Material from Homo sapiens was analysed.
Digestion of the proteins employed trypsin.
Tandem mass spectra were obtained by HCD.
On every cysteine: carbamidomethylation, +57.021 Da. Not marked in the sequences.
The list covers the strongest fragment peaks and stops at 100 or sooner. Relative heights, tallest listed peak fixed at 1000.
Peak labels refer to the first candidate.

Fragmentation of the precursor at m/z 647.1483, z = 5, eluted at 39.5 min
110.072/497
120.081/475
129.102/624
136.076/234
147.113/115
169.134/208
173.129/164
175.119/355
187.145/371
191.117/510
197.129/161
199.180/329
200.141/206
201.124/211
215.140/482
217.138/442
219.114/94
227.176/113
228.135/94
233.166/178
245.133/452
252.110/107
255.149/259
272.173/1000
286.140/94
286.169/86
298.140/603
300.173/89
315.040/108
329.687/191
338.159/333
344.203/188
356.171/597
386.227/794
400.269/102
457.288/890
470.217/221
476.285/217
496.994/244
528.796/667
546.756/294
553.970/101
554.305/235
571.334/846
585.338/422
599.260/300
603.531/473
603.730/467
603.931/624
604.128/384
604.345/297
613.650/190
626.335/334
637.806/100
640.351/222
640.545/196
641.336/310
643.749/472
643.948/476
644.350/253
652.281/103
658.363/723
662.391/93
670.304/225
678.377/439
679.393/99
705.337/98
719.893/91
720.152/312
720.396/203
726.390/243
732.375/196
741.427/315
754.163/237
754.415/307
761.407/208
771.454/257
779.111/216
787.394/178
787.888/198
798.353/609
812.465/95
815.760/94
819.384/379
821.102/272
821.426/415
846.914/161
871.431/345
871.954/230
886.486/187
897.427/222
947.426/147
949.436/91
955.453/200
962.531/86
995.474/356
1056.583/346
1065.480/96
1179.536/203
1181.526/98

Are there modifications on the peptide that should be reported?
No reportable modification.

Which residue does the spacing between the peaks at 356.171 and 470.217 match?
Gap 114.046: asparagine (N), residue mass 114.043.

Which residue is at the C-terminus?
R = arginine.

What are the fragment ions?
- y1 +R, 175.119
- y2 +P, 272.173
- y3 +K, 400.269
- y4 +G, 457.288
- y5 +N, 571.334
- y5(2+), 286.169
- y5(3+), 191.117
- y6 +S, 658.363
- y6(2+), 329.687
- y7 +L, 771.454
- y7(2+), 386.227
- y8 +D, 886.486
- y10 +GL, 1056.583
- y10(2+), 528.796
- y11(2+) +I, 585.338
- y12(2+) +W, 678.377
- y20(3+), 779.111
- y26(5+), 603.531
- b2 +AF, 219.114
- b3 +H, 356.171
- b4 +N, 470.217
- b5 +E, 599.260
- b6 +A, 670.304
- b7 +Q, 798.353
- b8 +V, 897.427
- b16(3+), 626.335
- b21(3+), 821.102
- y2-17, 255.149
- y5-17, 554.305
- y6-18, 640.351
- y6-17, 641.336
- y7-17, 754.415
- b3-18, 338.159
- b6-18, 652.281
- prec-17(5+), 643.749
- int LS-28, 173.129
- int QV-28, 200.141
- int LS, 201.124
- int QV, 228.135
- int HN, 252.110
- int GLD, 286.140
- int WI, 300.173
- immonium H, 110.072
- immonium F, 120.081
- y26(5+)+i, 603.730
- y26(5+)+2i, 603.931
- y26(5+)+3i, 604.128
- prec-17(5+)+i, 643.948

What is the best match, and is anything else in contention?
AFHNEAQVNPERKNLKWIGLDLSNGKPR (confident, 99%)